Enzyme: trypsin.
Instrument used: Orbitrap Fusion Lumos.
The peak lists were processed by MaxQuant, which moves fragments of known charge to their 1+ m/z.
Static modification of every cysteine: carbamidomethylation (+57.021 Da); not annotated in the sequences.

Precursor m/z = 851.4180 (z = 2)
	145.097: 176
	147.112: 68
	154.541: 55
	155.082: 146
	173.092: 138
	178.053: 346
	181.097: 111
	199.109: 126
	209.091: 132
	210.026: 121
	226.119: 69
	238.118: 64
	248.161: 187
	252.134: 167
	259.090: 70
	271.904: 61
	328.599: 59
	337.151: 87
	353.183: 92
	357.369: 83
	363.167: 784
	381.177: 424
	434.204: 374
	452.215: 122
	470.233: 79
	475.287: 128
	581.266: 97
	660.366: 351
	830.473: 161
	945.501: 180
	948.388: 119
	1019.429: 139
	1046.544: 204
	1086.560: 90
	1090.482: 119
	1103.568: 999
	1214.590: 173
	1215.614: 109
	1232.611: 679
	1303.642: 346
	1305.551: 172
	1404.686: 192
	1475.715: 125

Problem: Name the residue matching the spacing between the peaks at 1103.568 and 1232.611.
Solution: Difference 129.043, in line with glutamate (E) (residue mass 129.043).

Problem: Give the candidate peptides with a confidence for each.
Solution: EPATAEGTS(fo)GLGQQVTK, fairly confident

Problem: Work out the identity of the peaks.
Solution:
mz,ion
145.097,AT-28 internal
147.112,y(1)
155.082,AT-18 internal
173.092,AT internal
199.109,a(2)
209.091,b(2)-18
248.161,y(2)
381.177,b(4)-18
452.215,b(5)-18
475.287,y(4)
660.366,y(6)
830.473,y(8)
945.501,y(9)
1046.544,y(10)
1103.568,y(11)
1214.590,y(12)-18
1232.611,y(12)
1303.642,y(13)
1404.686,y(14)
1475.715,y(15)